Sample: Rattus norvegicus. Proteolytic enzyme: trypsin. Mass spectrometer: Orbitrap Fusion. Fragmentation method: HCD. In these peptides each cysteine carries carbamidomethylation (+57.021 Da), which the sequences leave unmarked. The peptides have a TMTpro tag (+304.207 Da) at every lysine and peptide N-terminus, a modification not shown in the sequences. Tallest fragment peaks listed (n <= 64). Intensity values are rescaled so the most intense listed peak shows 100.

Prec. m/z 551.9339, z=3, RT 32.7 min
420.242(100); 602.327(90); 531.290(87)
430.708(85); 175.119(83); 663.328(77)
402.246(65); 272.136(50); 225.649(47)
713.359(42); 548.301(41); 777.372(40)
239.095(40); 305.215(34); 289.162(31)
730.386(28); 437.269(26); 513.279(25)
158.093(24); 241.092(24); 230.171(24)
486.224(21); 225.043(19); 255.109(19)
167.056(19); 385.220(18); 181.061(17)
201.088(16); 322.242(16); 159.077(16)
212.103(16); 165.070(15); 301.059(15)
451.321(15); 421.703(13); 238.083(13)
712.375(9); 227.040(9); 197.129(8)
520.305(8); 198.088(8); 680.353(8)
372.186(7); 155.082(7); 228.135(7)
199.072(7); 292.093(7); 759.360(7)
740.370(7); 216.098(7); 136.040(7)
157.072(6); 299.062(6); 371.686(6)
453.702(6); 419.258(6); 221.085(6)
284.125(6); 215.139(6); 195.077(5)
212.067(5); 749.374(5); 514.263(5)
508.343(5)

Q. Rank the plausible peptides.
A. DQDNM[Oxidation]QAELNR, probability 0.99

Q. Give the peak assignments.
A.
158.093	y1-17
175.119	y1
201.088	internal-AE
228.135	internal-LN
272.136	y2-17
289.162	y2
305.215	whole tag
385.220	y3-17
402.246	y3
420.242	b1
513.279	y4-18
514.263	y4-17
520.305	a2
531.290	y4
548.301	b2
602.327	y5
663.328	b3
712.375	y6-18
713.359	y6-17
730.386	y6
749.374	a4
759.360	b4-18
777.372	b4

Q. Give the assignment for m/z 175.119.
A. Identity of m/z 175.119: y1 - the last residue (R), charge 1+.

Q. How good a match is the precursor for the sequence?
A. Calc. m/z 551.9322, error +3.0 ppm.

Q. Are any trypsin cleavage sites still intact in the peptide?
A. None were missed.